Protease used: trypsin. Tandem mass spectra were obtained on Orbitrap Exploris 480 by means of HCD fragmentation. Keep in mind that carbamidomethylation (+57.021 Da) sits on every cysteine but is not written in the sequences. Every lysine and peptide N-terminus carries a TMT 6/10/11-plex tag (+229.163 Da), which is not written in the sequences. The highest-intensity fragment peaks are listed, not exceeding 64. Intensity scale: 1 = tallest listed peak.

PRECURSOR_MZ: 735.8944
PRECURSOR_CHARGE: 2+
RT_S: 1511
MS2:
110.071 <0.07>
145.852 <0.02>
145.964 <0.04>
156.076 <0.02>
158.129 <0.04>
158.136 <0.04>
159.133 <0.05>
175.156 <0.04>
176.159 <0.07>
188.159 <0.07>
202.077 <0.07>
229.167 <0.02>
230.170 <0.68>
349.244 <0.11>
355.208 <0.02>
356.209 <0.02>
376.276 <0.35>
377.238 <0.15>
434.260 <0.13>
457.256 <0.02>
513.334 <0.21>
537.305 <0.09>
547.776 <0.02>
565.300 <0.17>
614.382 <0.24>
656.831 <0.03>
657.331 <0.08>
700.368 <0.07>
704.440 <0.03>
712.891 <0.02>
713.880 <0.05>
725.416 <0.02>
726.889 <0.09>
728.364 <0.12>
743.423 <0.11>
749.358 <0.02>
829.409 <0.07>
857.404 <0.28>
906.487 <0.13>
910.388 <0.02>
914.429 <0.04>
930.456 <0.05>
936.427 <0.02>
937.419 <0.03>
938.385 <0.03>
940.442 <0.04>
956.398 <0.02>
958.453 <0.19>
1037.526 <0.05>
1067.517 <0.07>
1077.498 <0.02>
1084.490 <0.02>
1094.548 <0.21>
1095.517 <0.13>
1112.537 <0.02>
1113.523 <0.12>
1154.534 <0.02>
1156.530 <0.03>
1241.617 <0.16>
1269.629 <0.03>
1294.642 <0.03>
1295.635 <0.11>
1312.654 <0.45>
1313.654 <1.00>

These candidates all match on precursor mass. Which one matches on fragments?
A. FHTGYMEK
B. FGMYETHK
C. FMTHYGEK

Answer: B
Matched b and y ions by option: 5 for A, 15 for B and 6 for C.

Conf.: 99%
Peak labels:
110.071,H immonium
230.170,tag ion
349.244,a1
376.276,y1
377.238,b1
434.260,b2
513.334,y2
537.305,a3
547.776,y7(2+)
565.300,b3
614.382,y3
700.368,a4
725.416,y4-H2O
726.889,p-H2O(2+)
728.364,b4
743.423,y4
829.409,a5
857.404,b5
906.487,y5
930.456,a6
940.442,b6-H2O
958.453,b6
1037.526,y6
1067.517,a7
1077.498,b7-H2O
1094.548,y7
1095.517,b7